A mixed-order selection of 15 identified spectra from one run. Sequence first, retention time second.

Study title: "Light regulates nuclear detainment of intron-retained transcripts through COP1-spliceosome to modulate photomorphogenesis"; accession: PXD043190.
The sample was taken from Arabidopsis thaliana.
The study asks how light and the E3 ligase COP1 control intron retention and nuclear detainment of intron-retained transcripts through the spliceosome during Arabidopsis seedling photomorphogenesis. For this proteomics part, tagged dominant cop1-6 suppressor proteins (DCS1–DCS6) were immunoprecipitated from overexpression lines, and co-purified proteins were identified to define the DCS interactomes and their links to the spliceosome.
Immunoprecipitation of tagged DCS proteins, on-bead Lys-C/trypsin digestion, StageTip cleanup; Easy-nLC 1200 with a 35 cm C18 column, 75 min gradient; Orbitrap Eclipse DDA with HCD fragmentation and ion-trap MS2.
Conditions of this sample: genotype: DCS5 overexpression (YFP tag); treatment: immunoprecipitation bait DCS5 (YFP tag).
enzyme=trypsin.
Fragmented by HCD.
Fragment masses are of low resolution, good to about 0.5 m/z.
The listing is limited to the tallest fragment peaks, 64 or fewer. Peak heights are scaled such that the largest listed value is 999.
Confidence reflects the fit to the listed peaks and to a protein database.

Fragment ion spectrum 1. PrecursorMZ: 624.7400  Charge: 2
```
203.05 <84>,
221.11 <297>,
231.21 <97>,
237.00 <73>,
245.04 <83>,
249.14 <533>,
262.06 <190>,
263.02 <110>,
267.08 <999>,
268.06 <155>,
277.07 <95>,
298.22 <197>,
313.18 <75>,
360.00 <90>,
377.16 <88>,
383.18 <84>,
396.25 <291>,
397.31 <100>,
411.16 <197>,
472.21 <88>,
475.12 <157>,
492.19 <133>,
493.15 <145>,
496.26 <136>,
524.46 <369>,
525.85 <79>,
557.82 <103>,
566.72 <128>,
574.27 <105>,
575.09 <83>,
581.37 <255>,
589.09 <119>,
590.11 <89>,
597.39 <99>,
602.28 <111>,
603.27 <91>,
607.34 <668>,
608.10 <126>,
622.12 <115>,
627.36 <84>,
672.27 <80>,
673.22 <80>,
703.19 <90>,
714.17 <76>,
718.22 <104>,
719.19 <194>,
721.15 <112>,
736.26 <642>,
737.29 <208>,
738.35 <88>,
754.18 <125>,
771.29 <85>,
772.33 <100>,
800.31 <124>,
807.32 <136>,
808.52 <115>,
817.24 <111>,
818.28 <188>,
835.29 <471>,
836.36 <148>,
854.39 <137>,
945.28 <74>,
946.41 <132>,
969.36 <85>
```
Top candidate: NM(ox)DDDEVFTF
Reliability: 0.99
Could also be: none
Assigned peaks: {"y2": 267.08, "b2": 262.06, "b3": 377.16, "b4": 492.19, "b5": 607.34, "b6": 736.26, "b7": 835.29, "y2-H2O": 249.14, "y3-H2O": 396.25, "y7-H2O": 854.39, "y8-H2O": 969.36, "b2-NH3": 245.04, "b4-NH3": 475.12, "b5-H2O": 589.09, "b6-H2O": 718.22, "b6-NH3": 719.19, "b7-H2O": 817.24, "b7-NH3": 818.28, "y3-H2O M+1": 397.31, "b6 M+1": 737.29, "b7 M+1": 836.36}
Elution time: 68.1 minutes

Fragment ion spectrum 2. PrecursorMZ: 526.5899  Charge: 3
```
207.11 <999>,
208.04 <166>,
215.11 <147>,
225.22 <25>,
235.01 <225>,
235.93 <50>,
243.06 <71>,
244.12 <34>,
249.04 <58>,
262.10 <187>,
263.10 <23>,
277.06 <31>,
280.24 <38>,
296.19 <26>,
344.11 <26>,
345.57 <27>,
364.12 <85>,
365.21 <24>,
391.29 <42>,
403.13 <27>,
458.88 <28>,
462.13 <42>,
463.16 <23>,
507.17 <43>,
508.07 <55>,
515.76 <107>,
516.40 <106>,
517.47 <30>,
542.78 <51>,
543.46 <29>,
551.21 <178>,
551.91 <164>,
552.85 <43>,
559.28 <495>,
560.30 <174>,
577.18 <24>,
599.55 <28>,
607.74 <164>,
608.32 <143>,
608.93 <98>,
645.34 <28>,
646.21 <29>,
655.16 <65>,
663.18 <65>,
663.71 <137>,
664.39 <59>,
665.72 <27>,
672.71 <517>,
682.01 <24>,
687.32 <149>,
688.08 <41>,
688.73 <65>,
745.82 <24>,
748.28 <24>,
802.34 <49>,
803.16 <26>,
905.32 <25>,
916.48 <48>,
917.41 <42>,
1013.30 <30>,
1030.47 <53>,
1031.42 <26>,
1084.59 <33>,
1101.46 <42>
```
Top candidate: SFELANNDKPAESR
Reliability: 0.99
Could also be: none
Assigned peaks: {"y2": 262.10, "y3": 391.29, "y4": 462.13, "y5": 559.28, "y6": 687.32, "y7": 802.34, "y8": 916.48, "y8^2": 458.88, "y9": 1030.47, "y9^2": 515.76, "y10": 1101.46, "y10^2": 551.21, "y11^2": 607.74, "y12^2": 672.71, "y13^2": 745.82, "b2": 235.01, "b3": 364.12, "a2": 207.11, "y12-NH3^2 or y12-H2O^2": 663.71, "b3 M+1": 365.21, "y5 M+1": 560.30, "y7 M+1": 803.16, "y9 M+1": 1031.42}
Elution time: 32.7 minutes

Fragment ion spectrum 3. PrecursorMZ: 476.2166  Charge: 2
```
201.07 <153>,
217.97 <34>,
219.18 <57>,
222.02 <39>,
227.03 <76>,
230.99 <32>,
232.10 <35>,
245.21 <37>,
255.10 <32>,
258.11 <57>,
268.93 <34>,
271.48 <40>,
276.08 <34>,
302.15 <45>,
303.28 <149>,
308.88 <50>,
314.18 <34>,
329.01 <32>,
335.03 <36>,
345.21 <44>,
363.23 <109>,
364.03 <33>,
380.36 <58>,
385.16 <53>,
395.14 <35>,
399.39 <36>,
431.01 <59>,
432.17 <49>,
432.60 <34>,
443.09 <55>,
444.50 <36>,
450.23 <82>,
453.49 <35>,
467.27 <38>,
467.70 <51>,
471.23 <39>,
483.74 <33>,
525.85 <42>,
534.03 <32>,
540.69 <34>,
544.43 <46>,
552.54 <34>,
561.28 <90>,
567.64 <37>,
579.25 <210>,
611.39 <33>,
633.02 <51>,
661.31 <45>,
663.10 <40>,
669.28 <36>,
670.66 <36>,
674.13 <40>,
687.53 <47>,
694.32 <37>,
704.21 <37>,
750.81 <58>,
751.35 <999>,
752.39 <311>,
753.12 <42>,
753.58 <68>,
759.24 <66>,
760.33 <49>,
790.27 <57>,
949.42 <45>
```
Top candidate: TVGDESSEK
Reliability: 0.99
Could also be: none
Assigned peaks: {"y2": 276.08, "y3": 363.23, "y4": 450.23, "y5": 579.25, "y6": 694.32, "y7": 751.35, "b2": 201.07, "y5-H2O or a6": 561.28, "y3 M+1": 364.03, "y7 M+1": 752.39}
Elution time: 16.0 minutes

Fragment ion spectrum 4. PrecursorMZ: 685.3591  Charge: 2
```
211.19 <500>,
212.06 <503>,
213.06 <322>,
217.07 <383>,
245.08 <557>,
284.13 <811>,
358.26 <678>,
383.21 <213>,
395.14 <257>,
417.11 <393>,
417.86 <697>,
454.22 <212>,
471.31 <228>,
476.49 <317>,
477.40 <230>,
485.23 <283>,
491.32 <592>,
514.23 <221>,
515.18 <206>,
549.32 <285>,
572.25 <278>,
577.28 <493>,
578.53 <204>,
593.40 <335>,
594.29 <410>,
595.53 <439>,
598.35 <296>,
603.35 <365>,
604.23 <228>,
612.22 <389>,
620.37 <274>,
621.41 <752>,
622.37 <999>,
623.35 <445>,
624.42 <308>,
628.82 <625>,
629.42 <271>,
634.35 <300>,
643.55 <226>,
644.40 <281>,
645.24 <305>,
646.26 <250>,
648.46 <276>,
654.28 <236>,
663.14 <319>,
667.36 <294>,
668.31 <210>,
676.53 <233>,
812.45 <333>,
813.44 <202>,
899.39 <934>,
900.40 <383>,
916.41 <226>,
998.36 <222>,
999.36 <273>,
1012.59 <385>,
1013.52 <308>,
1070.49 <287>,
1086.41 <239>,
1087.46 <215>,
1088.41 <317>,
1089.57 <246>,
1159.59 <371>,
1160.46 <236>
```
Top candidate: LPFLSGSVDAVHAG
Reliability: 0.99
Could also be: none
Assigned peaks: {"y3": 284.13, "y4": 383.21, "y5": 454.22, "y9": 812.45, "y10": 899.39, "y11": 1012.59, "y12": 1159.59, "y13^2": 628.82, "b2": 211.19, "b3": 358.26, "b4": 471.31, "b9": 916.41, "b6-NH3": 598.35, "prec-H2O^2": 676.53, "y9 M+1": 813.44, "y10 M+1": 900.40, "y11 M+1": 1013.52, "y12 M+1": 1160.46}
Elution time: 63.1 minutes

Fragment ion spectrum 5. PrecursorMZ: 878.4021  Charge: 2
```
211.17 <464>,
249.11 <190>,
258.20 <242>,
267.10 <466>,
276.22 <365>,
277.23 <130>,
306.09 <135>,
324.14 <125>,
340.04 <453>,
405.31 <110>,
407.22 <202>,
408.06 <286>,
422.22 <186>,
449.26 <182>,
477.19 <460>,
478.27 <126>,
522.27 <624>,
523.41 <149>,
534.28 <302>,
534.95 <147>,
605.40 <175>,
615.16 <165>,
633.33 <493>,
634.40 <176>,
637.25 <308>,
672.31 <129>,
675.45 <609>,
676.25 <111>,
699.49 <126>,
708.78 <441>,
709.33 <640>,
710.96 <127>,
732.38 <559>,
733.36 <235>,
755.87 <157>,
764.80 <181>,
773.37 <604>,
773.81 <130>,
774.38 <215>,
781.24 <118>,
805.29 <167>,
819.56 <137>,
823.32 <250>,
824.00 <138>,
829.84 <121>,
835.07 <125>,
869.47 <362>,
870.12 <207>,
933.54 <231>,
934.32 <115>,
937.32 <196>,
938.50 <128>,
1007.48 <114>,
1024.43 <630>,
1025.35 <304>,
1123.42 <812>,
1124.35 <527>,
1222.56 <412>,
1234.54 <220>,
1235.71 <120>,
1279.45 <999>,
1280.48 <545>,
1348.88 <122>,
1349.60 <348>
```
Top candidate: PIEHGVVSNWDDMEK
Reliability: 0.99
Could also be: none
Assigned peaks: {"y2": 276.22, "y3": 407.22, "y4": 522.27, "y5": 637.25, "y6": 823.32, "y7": 937.32, "y8": 1024.43, "y9": 1123.42, "y10": 1222.56, "y11": 1279.45, "y12^2": 708.78, "y13^2": 773.37, "y14^2": 829.84, "b2": 211.17, "b3": 340.04, "b4": 477.19, "b5": 534.28, "b6": 633.33, "b7": 732.38, "b8": 819.56, "b9": 933.54, "b11": 1234.54, "b12": 1349.60, "b12^2": 675.45, "y2-H2O": 258.20, "y6-H2O": 805.29, "a4": 449.26, "a6": 605.40, "prec-H2O^2": 869.47, "b4 M+1": 478.27, "y4 M+1": 523.41, "b6 M+1": 634.40, "b7 M+1": 733.36, "y7 M+1": 938.50, "y8 M+1": 1025.35, "y9 M+1": 1124.35, "b11 M+1": 1235.71, "y11 M+1": 1280.48}
Elution time: 51.6 minutes

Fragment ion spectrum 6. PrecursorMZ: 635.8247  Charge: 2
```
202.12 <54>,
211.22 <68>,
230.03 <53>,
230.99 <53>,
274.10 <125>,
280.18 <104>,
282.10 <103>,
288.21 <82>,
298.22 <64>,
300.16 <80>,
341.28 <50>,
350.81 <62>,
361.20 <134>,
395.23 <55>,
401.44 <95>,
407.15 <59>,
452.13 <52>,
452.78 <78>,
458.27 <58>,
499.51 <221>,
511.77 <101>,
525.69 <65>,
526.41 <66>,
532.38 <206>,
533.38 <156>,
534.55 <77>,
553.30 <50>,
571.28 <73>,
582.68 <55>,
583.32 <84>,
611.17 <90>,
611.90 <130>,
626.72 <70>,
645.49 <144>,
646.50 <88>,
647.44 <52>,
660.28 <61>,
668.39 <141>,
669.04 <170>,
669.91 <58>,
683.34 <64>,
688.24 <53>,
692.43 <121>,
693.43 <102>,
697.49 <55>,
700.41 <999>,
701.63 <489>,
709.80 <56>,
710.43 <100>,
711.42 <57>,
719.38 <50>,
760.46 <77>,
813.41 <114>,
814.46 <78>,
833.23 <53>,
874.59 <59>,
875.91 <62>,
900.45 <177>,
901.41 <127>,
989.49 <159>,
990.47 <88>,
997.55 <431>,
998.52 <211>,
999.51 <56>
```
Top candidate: SADPSLPLEWR
Reliability: 0.99
Could also be: none
Assigned peaks: {"y2": 361.20, "y5": 700.41, "y5^2": 350.81, "y6": 813.41, "y7": 900.45, "y8": 997.55, "y8^2": 499.51, "b3": 274.10, "b5": 458.27, "b6": 571.28, "b7": 668.39, "y5-NH3": 683.34, "y10-H2O^2": 583.32, "b6-H2O": 553.30, "y7 M+1": 901.41, "y8 M+1": 998.52}
Elution time: 61.2 minutes

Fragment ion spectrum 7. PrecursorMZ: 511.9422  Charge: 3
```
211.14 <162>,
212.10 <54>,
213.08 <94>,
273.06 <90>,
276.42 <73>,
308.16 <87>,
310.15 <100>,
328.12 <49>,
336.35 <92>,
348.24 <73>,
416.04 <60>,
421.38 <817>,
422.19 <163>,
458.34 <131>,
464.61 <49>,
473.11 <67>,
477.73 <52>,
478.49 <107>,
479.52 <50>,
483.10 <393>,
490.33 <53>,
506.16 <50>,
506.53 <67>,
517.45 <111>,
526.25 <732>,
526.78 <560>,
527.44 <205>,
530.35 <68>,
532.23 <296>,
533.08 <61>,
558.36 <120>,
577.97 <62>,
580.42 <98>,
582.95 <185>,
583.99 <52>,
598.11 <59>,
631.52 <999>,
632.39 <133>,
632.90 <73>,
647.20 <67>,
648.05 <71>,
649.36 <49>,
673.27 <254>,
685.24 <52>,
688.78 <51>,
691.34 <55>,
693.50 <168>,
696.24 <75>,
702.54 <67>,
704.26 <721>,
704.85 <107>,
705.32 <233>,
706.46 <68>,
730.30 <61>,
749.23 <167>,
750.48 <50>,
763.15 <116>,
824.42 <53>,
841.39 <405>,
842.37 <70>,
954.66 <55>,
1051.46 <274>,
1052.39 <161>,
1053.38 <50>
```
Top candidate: SGKPLPIHGDGSNVR
Reliability: 0.99
Could also be: none
Assigned peaks: {"y5": 532.23, "y6": 647.20, "y7": 704.26, "y8": 841.39, "y8^2": 421.38, "y9^2": 477.73, "y10": 1051.46, "y10^2": 526.25, "y11^2": 582.95, "y12^2": 631.52, "b3": 273.06, "b6": 580.42, "b7": 693.50, "b11^2": 530.35, "y10-H2O^2": 517.45, "y14^3 or b5": 483.10, "y5 M+1": 533.08, "y8 M+1": 842.37, "y10 M+1": 1052.39}
Elution time: 25.3 minutes

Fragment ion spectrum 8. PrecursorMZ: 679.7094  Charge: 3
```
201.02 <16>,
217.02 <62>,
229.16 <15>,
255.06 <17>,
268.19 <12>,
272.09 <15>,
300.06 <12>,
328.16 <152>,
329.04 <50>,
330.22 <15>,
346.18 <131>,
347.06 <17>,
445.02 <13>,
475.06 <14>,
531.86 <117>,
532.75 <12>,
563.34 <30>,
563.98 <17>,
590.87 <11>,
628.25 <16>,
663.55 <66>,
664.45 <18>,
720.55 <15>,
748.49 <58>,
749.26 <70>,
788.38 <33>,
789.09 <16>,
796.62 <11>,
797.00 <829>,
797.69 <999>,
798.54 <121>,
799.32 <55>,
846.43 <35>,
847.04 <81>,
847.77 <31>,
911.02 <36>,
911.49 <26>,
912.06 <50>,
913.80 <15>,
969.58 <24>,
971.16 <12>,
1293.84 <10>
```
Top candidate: DTEVPGLAERPINIFLPR
Reliability: 0.99
Could also be: none
Assigned peaks: {"y8": 969.58, "y9^2": 563.34, "y11^2": 663.55, "y13^2": 748.49, "y14^2": 797.00, "y14^3": 531.86, "y15^2": 846.43, "y16^2": 911.02, "b2": 217.02, "b3": 346.18, "b3-H2O": 328.16}
Elution time: 72.0 minutes

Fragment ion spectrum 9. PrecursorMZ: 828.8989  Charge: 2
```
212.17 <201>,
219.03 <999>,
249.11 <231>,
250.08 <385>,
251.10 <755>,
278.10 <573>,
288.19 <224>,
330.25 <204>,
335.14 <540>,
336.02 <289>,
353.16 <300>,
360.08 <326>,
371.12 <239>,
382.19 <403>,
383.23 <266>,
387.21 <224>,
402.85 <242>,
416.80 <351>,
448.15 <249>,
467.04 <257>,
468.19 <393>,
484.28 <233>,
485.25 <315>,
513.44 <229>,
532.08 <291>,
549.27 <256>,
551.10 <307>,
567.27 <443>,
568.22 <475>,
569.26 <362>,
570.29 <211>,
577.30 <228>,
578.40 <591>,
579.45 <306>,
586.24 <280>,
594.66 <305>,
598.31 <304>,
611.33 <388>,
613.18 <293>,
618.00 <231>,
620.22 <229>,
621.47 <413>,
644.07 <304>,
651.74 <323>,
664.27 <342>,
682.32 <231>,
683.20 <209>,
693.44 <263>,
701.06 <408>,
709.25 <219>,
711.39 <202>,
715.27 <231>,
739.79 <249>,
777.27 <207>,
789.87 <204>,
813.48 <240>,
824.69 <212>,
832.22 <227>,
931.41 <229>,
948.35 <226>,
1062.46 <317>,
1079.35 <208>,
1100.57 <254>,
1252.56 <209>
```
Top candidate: NYGLFNPDGTPVYSL
Reliability: 0.99
Could also be: none
Assigned peaks: {"y2": 219.03, "y3": 382.19, "y5": 578.40, "y9": 948.35, "y10": 1062.46, "b2": 278.10, "b3": 335.14, "b4": 448.15, "b6": 709.25, "b10": 1079.35, "b5-H2O": 577.30, "a2": 250.08, "a5": 567.27}
Elution time: 79.7 minutes

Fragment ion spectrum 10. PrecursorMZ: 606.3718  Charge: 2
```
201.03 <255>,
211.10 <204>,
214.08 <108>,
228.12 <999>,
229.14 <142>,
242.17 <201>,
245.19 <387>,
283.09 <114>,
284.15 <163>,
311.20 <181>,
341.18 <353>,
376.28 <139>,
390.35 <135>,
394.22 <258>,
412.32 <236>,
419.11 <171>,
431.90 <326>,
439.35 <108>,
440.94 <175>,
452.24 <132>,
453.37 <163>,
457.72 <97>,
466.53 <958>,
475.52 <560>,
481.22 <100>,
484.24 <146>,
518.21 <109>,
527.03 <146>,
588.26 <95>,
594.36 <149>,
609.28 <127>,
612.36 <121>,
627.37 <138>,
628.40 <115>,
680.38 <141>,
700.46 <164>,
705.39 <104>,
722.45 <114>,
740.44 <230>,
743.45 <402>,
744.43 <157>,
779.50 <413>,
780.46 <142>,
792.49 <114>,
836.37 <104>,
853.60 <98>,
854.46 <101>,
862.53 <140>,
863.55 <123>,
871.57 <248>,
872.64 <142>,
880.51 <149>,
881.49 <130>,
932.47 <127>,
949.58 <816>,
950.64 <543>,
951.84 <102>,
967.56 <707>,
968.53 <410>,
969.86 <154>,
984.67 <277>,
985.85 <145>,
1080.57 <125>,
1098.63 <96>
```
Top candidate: LNLKPGGVTSLL
Reliability: 0.99
Could also be: none
Assigned peaks: {"y2": 245.19, "y8": 743.45, "y9": 871.57, "y10": 984.67, "y11": 1098.63, "b2": 228.12, "b3": 341.18, "b7": 680.38, "b8": 779.50, "b9": 880.51, "b10": 967.56, "b11": 1080.57, "y9-NH3": 854.46, "b2-NH3": 211.10, "b4-NH3": 452.24, "b9-H2O": 862.53, "b10-H2O": 949.58, "y8 M+1": 744.43, "b8 M+1": 780.46, "y9 M+1": 872.64, "b10-H2O M+1": 950.64, "b10 M+1": 968.53, "y10 M+1": 985.85}
Elution time: 65.0 minutes

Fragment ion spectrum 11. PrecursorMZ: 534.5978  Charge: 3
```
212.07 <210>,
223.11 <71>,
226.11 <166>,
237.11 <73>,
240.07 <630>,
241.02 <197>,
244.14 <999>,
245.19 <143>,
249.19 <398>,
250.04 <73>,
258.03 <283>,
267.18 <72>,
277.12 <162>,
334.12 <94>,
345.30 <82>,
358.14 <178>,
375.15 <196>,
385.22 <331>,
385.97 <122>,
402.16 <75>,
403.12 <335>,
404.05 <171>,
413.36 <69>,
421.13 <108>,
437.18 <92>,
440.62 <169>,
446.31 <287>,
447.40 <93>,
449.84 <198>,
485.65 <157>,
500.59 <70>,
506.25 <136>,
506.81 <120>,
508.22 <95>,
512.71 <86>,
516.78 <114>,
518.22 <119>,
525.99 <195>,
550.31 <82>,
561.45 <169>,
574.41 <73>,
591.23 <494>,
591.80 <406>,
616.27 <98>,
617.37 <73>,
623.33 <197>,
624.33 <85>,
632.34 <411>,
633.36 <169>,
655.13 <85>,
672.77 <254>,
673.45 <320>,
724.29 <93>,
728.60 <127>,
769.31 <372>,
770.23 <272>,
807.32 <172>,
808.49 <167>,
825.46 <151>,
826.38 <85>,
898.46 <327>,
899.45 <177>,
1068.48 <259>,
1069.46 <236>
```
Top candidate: EQYLGLEHADTTPK
Reliability: 0.99
Could also be: none
Assigned peaks: {"y2": 244.14, "y3": 345.30, "y4": 446.31, "y6": 632.34, "y7": 769.31, "y7^2": 385.22, "y8": 898.46, "y8^2": 449.84, "y10": 1068.48, "y11^2": 591.80, "y12^2": 672.77, "b2": 258.03, "b3": 421.13, "b5": 591.23, "y2-H2O": 226.11, "b2-H2O": 240.07, "b3-H2O": 403.12, "y9^2 or a4": 506.25, "y4 M+1": 447.40, "y6 M+1": 633.36, "y8 M+1": 899.45}
Elution time: 38.6 minutes

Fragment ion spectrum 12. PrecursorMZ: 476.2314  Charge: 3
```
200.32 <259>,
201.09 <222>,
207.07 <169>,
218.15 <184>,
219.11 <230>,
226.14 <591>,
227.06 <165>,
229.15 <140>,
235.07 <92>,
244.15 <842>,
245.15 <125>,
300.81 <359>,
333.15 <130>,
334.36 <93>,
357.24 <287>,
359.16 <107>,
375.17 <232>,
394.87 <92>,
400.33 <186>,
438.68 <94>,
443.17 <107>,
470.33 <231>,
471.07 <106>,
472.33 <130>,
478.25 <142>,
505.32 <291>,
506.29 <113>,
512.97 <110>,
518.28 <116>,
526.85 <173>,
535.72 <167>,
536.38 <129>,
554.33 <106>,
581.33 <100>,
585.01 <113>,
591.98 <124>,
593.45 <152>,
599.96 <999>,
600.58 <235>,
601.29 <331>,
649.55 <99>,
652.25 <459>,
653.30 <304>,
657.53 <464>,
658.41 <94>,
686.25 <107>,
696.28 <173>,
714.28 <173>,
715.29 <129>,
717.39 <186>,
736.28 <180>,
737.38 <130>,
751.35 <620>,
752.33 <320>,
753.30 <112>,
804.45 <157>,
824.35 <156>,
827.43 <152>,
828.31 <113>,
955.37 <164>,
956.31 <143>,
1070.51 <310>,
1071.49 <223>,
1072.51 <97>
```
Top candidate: IDKDMSHPQMPK
Reliability: 0.99
Could also be: none
Assigned peaks: {"y2": 244.15, "y3": 375.17, "y5^2": 300.81, "y7": 824.35, "y8": 955.37, "y8^2": 478.25, "y9": 1070.51, "y9^2": 535.72, "y10^2": 599.96, "y11^2": 657.53, "b2": 229.15, "b3": 357.24, "b4": 472.33, "b7": 827.43, "y2-H2O": 226.14, "b9^2 or y9-H2O^2": 526.85, "y9 M+1": 1071.49}
Elution time: 28.4 minutes

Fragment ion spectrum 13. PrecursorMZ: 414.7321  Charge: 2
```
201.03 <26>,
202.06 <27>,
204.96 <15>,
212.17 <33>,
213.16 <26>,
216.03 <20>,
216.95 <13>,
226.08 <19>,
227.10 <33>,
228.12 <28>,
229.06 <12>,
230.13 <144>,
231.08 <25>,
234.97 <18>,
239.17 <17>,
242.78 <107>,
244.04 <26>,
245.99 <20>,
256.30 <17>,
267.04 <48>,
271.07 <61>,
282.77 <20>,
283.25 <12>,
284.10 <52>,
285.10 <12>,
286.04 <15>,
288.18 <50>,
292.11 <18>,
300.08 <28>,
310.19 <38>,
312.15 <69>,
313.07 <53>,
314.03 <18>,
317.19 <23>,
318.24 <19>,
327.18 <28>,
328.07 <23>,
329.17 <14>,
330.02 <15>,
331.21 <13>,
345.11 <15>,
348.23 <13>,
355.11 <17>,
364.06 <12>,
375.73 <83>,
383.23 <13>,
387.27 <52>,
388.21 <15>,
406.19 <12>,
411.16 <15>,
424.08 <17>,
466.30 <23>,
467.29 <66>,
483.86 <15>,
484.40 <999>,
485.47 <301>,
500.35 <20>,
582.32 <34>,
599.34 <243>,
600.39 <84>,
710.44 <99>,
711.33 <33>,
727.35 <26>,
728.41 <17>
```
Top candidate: TQDPVLR
Reliability: 0.99
Could also be: none
Assigned peaks: {"y2": 288.18, "y3": 387.27, "y4": 484.40, "y4^2": 242.78, "y5": 599.34, "y6": 727.35, "b2": 230.13, "y4-H2O": 466.30, "y4-NH3": 467.29, "y5-NH3": 582.32, "y6-NH3": 710.44, "b2-H2O": 212.17, "b3-H2O": 327.18, "a2": 202.06, "a3": 317.19, "y3 M+1": 388.21, "y4 M+1": 485.47, "y5 M+1": 600.39, "y6-NH3 M+1": 711.33}
Elution time: 27.5 minutes

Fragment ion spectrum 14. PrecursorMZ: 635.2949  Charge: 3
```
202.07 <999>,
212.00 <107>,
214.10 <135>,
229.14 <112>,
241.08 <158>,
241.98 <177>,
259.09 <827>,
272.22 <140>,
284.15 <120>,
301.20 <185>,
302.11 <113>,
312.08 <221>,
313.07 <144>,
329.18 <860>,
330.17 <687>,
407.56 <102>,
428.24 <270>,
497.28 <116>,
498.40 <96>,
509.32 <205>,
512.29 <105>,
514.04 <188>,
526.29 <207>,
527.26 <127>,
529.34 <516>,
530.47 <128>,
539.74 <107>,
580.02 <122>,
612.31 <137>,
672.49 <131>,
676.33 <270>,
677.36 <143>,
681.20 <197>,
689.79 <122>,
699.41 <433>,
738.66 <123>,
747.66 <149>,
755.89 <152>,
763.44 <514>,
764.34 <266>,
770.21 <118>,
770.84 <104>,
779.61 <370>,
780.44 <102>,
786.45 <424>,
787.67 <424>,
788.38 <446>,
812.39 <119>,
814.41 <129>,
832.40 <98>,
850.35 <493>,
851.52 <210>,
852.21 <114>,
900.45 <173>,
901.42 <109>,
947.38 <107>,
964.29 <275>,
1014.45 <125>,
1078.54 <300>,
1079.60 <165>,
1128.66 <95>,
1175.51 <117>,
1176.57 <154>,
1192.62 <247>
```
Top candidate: NSGAPVWNNNSSM(ox)TVGPR
Reliability: 0.99
Could also be: none
Assigned peaks: {"y2": 272.22, "y3": 329.18, "y4": 428.24, "y5": 529.34, "y6": 676.33, "y7": 763.44, "y8": 850.35, "y9": 964.29, "y10": 1078.54, "y10^2": 539.74, "y11": 1192.62, "y12^2": 689.79, "y16^2": 852.21, "b2": 202.07, "b3": 259.09, "b6": 526.29, "y5-NH3": 512.29, "y8-H2O": 832.40, "y9-NH3": 947.38, "y11-NH3": 1175.51, "b3-H2O": 241.08, "b4-H2O or y3-NH3": 312.08, "y5 M+1": 530.47, "y6 M+1": 677.36, "y7 M+1": 764.34, "y8 M+1": 851.52, "y10 M+1": 1079.60}
Elution time: 40.5 minutes

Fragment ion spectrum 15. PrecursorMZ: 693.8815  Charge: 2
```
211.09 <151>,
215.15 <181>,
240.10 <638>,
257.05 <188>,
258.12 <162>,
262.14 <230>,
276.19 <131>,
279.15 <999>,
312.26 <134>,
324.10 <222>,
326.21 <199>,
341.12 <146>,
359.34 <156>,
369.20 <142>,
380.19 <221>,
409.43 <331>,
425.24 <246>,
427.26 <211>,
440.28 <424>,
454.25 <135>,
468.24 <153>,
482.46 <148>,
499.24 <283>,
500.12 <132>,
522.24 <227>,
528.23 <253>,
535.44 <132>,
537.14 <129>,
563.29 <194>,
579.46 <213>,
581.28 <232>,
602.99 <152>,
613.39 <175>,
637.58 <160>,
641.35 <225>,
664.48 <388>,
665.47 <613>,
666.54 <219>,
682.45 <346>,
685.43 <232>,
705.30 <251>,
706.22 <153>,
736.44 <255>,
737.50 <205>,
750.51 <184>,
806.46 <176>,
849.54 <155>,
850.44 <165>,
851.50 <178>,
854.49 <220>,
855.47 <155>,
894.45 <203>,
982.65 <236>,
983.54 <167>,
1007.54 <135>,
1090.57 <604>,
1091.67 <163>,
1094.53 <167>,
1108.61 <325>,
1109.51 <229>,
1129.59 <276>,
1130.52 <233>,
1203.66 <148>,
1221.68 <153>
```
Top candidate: EKPLLTPDITIM(ox)
Reliability: 0.99
Could also be: none
Assigned peaks: {"y2": 279.15, "y3": 380.19, "y6": 705.30, "y7": 806.46, "y10": 1129.59, "b2": 258.12, "b4": 468.24, "b5": 581.28, "b6": 682.45, "b8": 894.45, "b9": 1007.54, "b10": 1108.61, "b11": 1221.68, "b2-H2O": 240.10, "b5-H2O": 563.29, "b6-H2O": 664.48, "b10-H2O": 1090.57, "b11-H2O": 1203.66, "a4": 440.28, "b10-H2O M+1": 1091.67, "b10 M+1": 1109.51, "y10 M+1": 1130.52}
Elution time: 61.6 minutes